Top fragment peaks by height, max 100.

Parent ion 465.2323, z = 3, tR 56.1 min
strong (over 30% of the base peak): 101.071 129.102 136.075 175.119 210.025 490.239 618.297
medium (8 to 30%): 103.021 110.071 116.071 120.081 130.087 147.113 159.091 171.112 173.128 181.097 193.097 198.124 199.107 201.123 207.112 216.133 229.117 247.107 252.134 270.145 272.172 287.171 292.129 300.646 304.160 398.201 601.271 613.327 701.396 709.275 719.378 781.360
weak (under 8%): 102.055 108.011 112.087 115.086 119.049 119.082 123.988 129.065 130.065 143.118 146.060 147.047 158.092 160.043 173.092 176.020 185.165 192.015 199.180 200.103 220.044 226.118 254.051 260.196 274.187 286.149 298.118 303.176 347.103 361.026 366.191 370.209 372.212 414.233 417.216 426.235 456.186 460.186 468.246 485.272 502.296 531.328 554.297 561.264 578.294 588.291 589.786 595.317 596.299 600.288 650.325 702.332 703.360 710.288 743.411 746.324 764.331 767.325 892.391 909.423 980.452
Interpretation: SKPTAQYQWER
Estimated confidence: 0.98
Modifications: none
Elemental formula: C62H92N18O19
Monoisotopic mass: 1392.6786 Da
Precursor error: -2.5 ppm
Protein: Endothelial cell-selective adhesion molecule (Esam, Q925F2)
Protein's organism: Mus musculus
Marked peaks:
| m/z | ion |
|---|---|
| 101.071 | imm Q |
| 102.055 | imm E |
| 112.087 | imm R-NH3 |
| 136.075 | imm Y |
| 158.092 | y1-NH3 |
| 159.091 | imm W |
| 173.092 | internal TA |
| 175.119 | y1 |
| 198.124 | b2-H2O |
| 199.107 | b2-NH3 |
| 200.103 | internal AQ |
| 216.133 | b2 |
| 252.134 | internal PTA-H2O |
| 270.145 | internal PTA |
| 286.149 | y2-H2O |
| 292.129 | internal QY |
| 300.646 | y4-H2O++ |
| 304.160 | y2 |
| 398.201 | internal PTAQ |
| 414.233 | b4 |
| 468.246 | b5-NH3 |
| 485.272 | b5 |
| 490.239 | y3 |
| 561.264 | internal PTAQY |
| 589.786 | y9++ |
| 595.317 | b6-H2O |
| 596.299 | b6-NH3 |
| 600.288 | y4-H2O |
| 601.271 | y4-NH3 |
| 613.327 | b6 |
| 618.297 | y4 |
| 764.331 | y5-NH3 |
| 781.360 | y5 |
| 892.391 | y6-NH3 |
| 909.423 | y6 |
| 980.452 | y7 |

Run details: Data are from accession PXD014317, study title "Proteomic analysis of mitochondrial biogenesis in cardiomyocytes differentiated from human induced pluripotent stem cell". Organisms in this study: Homo sapiens and Mus musculus. Sample conditions: material: heart; time: neonatal (postnatal day 1); extract: mitochondria-enriched protein extract. Peptides were produced with trypsin as the protease. Run on Q Exactive.